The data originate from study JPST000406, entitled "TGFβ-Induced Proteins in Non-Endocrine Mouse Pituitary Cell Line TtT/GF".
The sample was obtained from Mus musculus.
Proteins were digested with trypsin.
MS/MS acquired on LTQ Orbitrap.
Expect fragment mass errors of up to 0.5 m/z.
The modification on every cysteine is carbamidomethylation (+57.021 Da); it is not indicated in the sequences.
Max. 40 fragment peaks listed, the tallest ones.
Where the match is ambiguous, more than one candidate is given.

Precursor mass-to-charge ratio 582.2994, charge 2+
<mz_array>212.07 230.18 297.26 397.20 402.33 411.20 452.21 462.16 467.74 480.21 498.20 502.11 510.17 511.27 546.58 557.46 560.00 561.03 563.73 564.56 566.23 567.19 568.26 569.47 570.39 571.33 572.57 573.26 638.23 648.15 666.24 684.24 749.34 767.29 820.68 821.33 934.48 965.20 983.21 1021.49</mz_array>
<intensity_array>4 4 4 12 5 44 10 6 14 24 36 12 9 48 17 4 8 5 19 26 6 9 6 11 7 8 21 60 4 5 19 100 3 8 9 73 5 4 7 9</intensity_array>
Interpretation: AASLHWTSER(+6.02) [99%]
Mods: a heavy SILAC label on R10 | Elemental formula: C44[13C]6H76N16O16 | Error: +1.4 ppm | Share of listed intensity explained: 75% | Backbone bonds with an ion: 7 of 9 | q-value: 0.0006 | Protein match: Succinate dehydrogenase [ubiquinone] cytochrome b small subunit, mitochondrial (Sdhd, Q9CXV1) | Position in protein: 61-70 | Protein's organism: Mus musculus | Observed mass: 1162.584 Da | Stretches of unproven order: S8-R10
Annotated peaks: 397.20 y3; 498.20 y4; 684.24 y5; 821.33 y6; 411.20 y6(2+); 934.48 y7; 467.74 y7(2+); 1021.49 y8; 511.27 y8(2+); 546.58 y9(2+); 230.18 b3; 480.21 b5; 666.24 b6; 767.29 b7; 402.33 y6-H2O(2+); 212.07 b3-H2O; 462.16 b5-H2O; 648.15 b6-H2O; 749.34 b7-H2O; 452.21 a5; 638.23 a6; 573.26 parent-H2O(2+)